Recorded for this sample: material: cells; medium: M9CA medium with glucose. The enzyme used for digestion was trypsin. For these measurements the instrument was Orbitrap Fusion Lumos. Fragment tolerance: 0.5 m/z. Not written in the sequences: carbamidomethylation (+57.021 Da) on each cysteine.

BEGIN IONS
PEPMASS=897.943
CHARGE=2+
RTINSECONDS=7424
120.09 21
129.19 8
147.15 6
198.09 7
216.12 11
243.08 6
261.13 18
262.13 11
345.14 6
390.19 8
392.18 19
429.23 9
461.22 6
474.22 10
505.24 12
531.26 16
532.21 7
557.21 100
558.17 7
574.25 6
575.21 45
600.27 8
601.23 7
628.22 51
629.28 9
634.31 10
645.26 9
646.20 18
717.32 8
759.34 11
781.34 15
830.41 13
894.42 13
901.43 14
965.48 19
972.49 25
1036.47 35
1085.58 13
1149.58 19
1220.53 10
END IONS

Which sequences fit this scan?
(pyro)-QTFNTAIAAIM(ox)ELMNK
Estimated confidence: 99%
Not ruled out: none close

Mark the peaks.
ion	m/z
imm(F)	120.09
y_1	147.15
y_2-H2O	243.08
y_2	261.13
y_3	392.18
b_4	474.22
y_4	505.24
b_5-H2O	557.21
b_5	575.21
b_6-H2O	628.22
y_5	634.31
b_6	646.20
b_7	759.34
y_6	781.34
b_8	830.41
y_7	894.42
b_9	901.43
y_8	965.48
y_9	1036.47
y_10	1149.58
y_11	1220.53

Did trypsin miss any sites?
It has none.

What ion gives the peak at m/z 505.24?
What appears at m/z 505.24 is y_4, namely the last 4 residues (LMNK), charge 1+.

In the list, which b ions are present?
b4, b5, b6, b7, b8 and b9.